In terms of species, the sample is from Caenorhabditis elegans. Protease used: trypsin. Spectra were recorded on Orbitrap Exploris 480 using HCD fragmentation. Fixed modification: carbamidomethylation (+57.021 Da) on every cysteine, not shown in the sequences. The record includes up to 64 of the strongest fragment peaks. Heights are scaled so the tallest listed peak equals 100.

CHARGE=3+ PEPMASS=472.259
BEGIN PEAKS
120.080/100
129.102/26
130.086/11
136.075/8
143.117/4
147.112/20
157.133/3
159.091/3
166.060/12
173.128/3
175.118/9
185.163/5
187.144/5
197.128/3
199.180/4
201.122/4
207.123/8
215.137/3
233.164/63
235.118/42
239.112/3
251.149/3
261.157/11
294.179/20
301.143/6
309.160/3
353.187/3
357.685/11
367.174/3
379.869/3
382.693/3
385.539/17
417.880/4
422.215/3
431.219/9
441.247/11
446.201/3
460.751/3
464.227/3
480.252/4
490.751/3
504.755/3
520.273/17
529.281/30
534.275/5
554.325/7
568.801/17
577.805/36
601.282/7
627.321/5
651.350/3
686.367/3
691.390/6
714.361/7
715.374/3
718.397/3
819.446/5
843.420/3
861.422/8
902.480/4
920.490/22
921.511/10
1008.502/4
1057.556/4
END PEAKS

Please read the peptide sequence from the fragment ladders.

Neutral mass 1413.755 Da (precursor m/z 472.259, 3+).

Reading from the C-terminal end, the y series starts at water plus a proton (19.018):
y1 147.112: +128.094 = K
y2 294.179: +147.067 = F
y3 441.247: +147.068 = F
y4 554.325: +113.078 = L/I
y5 691.390: +137.065 = H
y6 819.446: +128.056 = Q
y7 920.490: +101.044 = T
y8 1057.556: +137.066 = H
Taking the last y ion from MH+ leaves 357.21 = residues left unassigned

b ions: N-terminus first, starting mass one proton (1.007):
b2 261.157: +260.150 = a gap that may be F + L/I (this step gives no order)
b(n) 861.422: +600.265 = residues left unassigned

The complement of y 1057.556 lies 97.06 from b 261.157: P

These singly charged ions give only part of the sequence: {260.150}PHTQHLFFK. L is written for L/I.

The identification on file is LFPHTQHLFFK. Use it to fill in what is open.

LF weighs 260.152, for the gap of 260.150.
Total: 1413.756 Da calculated, 1413.755 Da from the precursor.

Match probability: 99%
Explained peaks:
F immonium	120.080
y1-18	129.102
y1-17	130.086
y1	147.112
internal PH-28	207.123
a2	233.164
internal PH	235.118
internal HT	239.112
internal HL	251.149
b2	261.157
y2	294.179
y8^3	353.187
y9^3	385.539
b7-18^2	422.215
b7^2	431.219
y3	441.247
y7^2	460.751
internal TQHL	480.252
y8-18^2	520.273
y8^2	529.281
y4	554.325
y9-18^2	568.801
y9^2	577.805
internal PHTQH	601.282
y5	691.390
internal PHTQHL	714.361
y6	819.446
b7-18	843.420
b7	861.422
y7-18	902.480
y7	920.490
y8	1057.556